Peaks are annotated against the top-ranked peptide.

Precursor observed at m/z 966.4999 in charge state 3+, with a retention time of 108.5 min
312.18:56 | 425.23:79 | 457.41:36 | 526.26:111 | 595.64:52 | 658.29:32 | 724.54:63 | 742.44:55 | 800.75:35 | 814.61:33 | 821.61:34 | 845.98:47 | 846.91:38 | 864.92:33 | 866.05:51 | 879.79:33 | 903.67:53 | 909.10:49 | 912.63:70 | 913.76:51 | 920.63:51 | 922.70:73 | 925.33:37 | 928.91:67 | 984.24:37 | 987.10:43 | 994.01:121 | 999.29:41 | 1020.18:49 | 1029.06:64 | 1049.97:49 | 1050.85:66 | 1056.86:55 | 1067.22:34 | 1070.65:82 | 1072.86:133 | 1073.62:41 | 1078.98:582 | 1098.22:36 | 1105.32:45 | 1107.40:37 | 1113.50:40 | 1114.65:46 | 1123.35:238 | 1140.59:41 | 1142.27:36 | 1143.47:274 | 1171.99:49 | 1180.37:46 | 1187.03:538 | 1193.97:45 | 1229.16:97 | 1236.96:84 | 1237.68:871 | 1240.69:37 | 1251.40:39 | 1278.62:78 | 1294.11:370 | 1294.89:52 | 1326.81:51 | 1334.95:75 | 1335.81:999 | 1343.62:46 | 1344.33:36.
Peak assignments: 1078.98 [y19++], 1187.03 [y21++], 1294.11 [y23++], 1143.47 [y20++], 994.01 [y17++], 526.26 [b5], 1236.96 [y22++], 425.23 [b4], 312.18 [b3], 742.44 [b7], 814.61 [y7]
Shortlist:
  DPVLTSEGIEQC[Carbamidomethyl]EALAKELESKQIPI	0.99
Elemental formula: C125H209N31O45S | Backbone bonds with an ion: 7 of 25 | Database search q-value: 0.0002 | Precursor neutral mass: 2896.478 Da

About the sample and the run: Species: Schizosaccharomyces pombe OY26. The sample: strain: oy26; material: whole cell lysate; extract: in-gel digest with AspN. Protein digestion was performed with Asp-N. Fragmentation by CID; spectra measured on LTQ Orbitrap Elite. Fragment m/z values are accurate only to about 0.5.